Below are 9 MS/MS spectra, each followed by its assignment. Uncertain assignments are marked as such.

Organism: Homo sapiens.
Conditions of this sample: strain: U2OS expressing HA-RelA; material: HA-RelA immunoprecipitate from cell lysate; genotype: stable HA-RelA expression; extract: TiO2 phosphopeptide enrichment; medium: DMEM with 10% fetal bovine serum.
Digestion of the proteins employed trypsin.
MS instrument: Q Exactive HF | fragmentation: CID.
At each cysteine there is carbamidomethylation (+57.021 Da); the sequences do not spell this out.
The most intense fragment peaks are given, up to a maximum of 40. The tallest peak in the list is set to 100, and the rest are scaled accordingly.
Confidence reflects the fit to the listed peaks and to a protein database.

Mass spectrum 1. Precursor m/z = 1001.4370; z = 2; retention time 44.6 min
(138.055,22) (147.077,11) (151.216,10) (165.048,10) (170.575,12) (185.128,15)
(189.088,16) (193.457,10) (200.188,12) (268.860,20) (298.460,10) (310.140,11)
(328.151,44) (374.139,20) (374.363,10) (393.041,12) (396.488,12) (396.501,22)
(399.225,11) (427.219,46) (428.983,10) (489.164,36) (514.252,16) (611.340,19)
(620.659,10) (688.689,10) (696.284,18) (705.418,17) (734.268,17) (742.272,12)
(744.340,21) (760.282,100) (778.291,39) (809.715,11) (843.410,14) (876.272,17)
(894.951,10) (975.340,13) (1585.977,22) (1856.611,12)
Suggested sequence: LAVPTEVSTEVPEM(ox)DTS(ph)T
Certainty: toss-up
Competing matches: LAVPTEVSTEVPEM(ox)DTST(ph) [long shot]; LAVPTEVSTEVPEM(ox)DT(ph)ST [long shot]
Assignments (best match):
- 876.272: y7
- 975.340: y8
- 185.128: b2
- 611.340: b6
- 189.088: y2-H3PO4
- 778.291: y7-H3PO4

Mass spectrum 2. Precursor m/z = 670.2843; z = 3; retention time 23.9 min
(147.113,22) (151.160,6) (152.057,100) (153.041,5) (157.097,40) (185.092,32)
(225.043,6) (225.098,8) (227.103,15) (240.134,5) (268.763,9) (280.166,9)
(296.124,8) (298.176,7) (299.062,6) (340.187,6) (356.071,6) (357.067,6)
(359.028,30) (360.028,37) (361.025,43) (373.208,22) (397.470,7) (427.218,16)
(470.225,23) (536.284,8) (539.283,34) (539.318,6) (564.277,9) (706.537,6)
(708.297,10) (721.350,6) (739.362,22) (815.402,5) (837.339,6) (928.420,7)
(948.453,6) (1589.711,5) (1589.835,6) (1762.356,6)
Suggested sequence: SPLEHSS(ph)PEKEAPS(ph)PEK
Certainty: likely
Competing matches: SPLEHS(ph)SPEKEAPS(ph)PEK [long shot]
Assignments (best match):
- 147.113: y1
- 373.208: y3
- 708.297: y6
- 837.339: y7
- 185.092: b2
- 298.176: b3
- 427.218: b4
- 564.277: b5
- 539.283: y5-H3PO4
- 739.362: y7-H3PO4
- 280.166: b3-H2O
- 157.097: a2
- 536.284: a5
- 340.187: PLE internal

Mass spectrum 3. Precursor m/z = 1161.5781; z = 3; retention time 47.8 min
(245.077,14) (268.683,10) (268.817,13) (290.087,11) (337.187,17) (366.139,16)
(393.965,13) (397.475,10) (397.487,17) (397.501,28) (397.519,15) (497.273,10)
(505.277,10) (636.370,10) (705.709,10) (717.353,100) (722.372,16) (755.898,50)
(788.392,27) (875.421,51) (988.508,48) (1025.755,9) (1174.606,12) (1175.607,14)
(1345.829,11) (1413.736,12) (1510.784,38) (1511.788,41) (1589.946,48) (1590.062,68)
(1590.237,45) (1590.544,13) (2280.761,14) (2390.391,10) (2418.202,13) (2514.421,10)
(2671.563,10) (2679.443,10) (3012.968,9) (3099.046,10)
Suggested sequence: DEVVS(ph)PLPSALQGPSGSLSAPPAASVISAPPSSSSR
Certainty: very likely
Competing matches: none in contention
Assignments:
- 717.353: y7
- 788.392: y8
- 875.421: y9
- 988.508: y10
- 1174.606: y12
- 1413.736: y15
- 1510.784: y16
- 755.898: y16^2+
- 245.077: b2
- 722.372: b7-H3PO4
- 337.187: APPA internal
- 497.273: PSALQ internal
- 1175.607: y12 isotope
- 1511.788: y16 isotope

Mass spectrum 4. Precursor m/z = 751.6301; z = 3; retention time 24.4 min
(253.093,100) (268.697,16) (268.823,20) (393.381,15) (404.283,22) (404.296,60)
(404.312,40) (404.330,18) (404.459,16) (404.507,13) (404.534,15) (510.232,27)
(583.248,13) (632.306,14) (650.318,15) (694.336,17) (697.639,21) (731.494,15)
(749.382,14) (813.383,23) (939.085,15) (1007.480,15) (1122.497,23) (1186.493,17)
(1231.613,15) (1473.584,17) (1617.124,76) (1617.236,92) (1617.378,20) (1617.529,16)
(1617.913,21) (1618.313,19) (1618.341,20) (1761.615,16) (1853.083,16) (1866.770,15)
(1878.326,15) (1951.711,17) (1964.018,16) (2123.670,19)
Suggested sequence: HDSGLDS(ph)M(ox)KDEEYEQM(ox)VK
Certainty: very likely
Competing matches: HDS(ph)GLDSM(ox)KDEEYEQM(ox)VK [long shot]
Assignments (best match):
- 650.318: y5
- 813.383: y6
- 1186.493: y9
- 253.093: b2
- 510.232: b5
- 632.306: y5-H2O
- 749.382: y6-CH4SO
- 1122.497: y9-CH4SO

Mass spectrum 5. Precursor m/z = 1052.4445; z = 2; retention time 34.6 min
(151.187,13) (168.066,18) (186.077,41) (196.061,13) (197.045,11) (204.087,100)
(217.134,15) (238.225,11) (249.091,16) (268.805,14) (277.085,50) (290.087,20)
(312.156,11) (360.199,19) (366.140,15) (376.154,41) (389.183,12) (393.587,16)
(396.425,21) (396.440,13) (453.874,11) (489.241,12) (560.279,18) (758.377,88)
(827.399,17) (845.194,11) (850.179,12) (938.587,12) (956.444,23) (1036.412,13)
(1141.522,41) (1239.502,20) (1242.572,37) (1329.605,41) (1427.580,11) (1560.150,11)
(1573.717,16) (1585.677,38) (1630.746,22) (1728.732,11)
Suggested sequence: M(ox)EVGPFSTGQES(ph)PTAENAR
Certainty: near certain
Competing matches: none in contention
Assignments:
- 360.199: y3
- 489.241: y4
- 560.279: y5
- 758.377: y7
- 1239.502: y11
- 1427.580: y13
- 1728.732: y16
- 277.085: b2
- 376.154: b3
- 827.399: y8-H3PO4
- 956.444: y9-H3PO4
- 1036.412: y9-H2O
- 1141.522: y11-H3PO4
- 1242.572: y12-H3PO4
- 1329.605: y13-H3PO4
- 1573.717: y15-H3PO4
- 1630.746: y16-H3PO4
- 312.156: b3-CH4SO
- 249.091: a2
- 389.183: GPFS internal

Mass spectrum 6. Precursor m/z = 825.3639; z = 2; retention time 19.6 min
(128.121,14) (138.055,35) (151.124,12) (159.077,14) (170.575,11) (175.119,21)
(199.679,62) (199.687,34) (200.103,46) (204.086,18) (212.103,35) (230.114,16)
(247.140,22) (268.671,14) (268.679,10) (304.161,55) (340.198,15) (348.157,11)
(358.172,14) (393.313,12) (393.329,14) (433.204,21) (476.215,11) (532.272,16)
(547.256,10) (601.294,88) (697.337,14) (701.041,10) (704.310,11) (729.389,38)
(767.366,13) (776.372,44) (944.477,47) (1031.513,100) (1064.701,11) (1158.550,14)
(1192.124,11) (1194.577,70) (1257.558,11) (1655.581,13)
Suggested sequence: GTAQYSSQKS(ph)VEER
Certainty: near certain
Competing matches: none in contention
Assignments:
- 175.119: y1
- 304.161: y2
- 433.204: y3
- 532.272: y4
- 159.077: b2
- 230.114: b3
- 358.172: b4
- 601.294: y5-H3PO4
- 729.389: y6-H3PO4
- 944.477: y8-H3PO4
- 1031.513: y9-H3PO4
- 1194.577: y10-H3PO4
- 697.337: y12-H3PO4^2+
- 212.103: b3-H2O
- 776.372: precursor-H3PO4^2+
- 200.103: AQ internal

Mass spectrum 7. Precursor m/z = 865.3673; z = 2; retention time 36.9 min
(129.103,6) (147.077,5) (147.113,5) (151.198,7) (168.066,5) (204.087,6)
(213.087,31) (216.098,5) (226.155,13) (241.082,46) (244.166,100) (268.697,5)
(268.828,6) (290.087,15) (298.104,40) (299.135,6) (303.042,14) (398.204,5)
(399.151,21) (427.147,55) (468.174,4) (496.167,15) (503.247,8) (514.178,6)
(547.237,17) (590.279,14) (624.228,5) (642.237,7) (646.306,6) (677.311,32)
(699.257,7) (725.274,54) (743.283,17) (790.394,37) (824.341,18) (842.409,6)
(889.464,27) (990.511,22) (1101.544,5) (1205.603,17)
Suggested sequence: (ac)-S(ph)EGESQTVLSSGSDPK
Certainty: near certain
Competing matches: none in contention
Assignments:
- 147.113: y1
- 244.166: y2
- 503.247: y5
- 590.279: y6
- 677.311: y7
- 790.394: y8
- 889.464: y9
- 990.511: y10
- 1205.603: y12
- 129.103: y1-H2O
- 226.155: y2-H2O
- 1101.544: y11-NH3
- 241.082: b2-H3PO4
- 298.104: b3-H3PO4
- 427.147: b4-H3PO4
- 514.178: b5-H3PO4
- 642.237: b6-H3PO4
- 743.283: b7-H3PO4
- 213.087: DP internal
- 216.098: SQ internal

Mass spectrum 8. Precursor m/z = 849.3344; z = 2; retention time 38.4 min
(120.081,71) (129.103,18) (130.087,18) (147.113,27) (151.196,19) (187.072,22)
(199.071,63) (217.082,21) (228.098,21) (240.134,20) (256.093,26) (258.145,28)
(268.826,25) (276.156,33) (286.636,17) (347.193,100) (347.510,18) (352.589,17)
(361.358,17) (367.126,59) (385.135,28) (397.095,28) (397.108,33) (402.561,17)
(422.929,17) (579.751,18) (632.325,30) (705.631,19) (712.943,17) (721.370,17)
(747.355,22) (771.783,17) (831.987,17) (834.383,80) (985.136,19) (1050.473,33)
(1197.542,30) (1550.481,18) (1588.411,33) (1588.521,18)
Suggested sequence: EGSEFS(ph)FSDGEVAEK
Certainty: near certain
Competing matches: none in contention
Assignments:
- 147.113: y1
- 276.156: y2
- 347.193: y3
- 632.325: y6
- 747.355: y7
- 834.383: y8
- 187.072: b2
- 129.103: y1-H2O
- 130.087: y1-NH3
- 258.145: y2-H2O
- 1050.473: y10-H3PO4
- 1197.542: y11-H3PO4
- 256.093: b3-H2O
- 385.135: b4-H2O
- 199.071: SE-H2O internal
- 217.082: SE internal
- 120.081: imm. F

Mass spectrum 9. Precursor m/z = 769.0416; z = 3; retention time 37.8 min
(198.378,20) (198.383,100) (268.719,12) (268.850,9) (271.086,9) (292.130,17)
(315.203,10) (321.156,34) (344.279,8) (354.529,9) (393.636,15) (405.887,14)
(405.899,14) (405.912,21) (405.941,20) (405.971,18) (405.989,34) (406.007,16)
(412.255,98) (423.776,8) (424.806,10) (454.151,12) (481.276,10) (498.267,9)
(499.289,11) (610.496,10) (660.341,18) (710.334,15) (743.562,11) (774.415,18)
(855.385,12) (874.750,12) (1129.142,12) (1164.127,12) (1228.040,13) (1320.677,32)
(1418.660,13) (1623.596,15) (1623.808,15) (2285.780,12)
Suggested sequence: AQQGLYQVPGPS(ph)PQFQSPPAK
Certainty: very likely
Competing matches: none in contention
Assignments:
- 315.203: y3
- 412.255: y4
- 499.289: y5
- 774.415: y7
- 498.267: b5
- 481.276: y5-H2O
- 660.341: y13-H3PO4^2+